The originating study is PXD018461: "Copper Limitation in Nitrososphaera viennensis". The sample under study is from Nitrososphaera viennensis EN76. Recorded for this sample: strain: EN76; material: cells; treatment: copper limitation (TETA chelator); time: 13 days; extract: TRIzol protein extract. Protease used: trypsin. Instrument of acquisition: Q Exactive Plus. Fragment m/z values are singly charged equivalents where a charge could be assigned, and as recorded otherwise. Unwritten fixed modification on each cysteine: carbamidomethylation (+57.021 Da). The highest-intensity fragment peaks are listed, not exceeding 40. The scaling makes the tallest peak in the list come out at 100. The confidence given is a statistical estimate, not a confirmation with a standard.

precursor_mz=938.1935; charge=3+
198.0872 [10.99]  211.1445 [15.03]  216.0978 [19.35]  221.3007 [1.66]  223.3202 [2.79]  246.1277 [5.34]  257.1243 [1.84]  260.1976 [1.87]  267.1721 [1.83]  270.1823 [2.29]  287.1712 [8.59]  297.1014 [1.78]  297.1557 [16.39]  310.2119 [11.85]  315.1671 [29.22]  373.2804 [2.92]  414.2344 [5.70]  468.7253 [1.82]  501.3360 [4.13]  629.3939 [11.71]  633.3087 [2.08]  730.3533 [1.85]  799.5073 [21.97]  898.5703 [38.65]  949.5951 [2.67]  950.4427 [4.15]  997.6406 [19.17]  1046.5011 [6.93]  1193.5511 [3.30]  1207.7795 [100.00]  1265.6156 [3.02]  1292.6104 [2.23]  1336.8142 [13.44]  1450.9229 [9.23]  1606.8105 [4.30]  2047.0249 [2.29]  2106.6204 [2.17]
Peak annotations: [(1207.7795, "y_10"), (898.5703, "y_7"), (315.1671, "b_3"), (799.5073, "y_6"), (216.0978, "b_2"), (997.6406, "y_8"), (297.1557, "b_3-H2O"), (211.1445, "internal-PL"), (1336.8142, "y_11"), (310.2119, "internal-PLV"), (629.3939, "y_5"), (198.0872, "b_2-H2O"), (287.1712, "a_3"), (414.2344, "b_4"), (501.3360, "y_4"), (373.2804, "y_3"), (270.1823, "internal-VK[Acetyl]"), (260.1976, "y_2"), (730.3533, "b_13-NH3++"), (257.1243, "internal-QQ")]
Best candidate: NTVVADMYKQNVLEPLVVK[Acetyl]QQIIK
Certainty: fairly confident
Mods: acetylation on K19; Calculated mass: 2811.5568 Da; Mass error: +0.7 ppm; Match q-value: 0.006; Protein match: Archaeal thermosome (ths5, A0A060HJE7); Observed mass: 2811.559 Da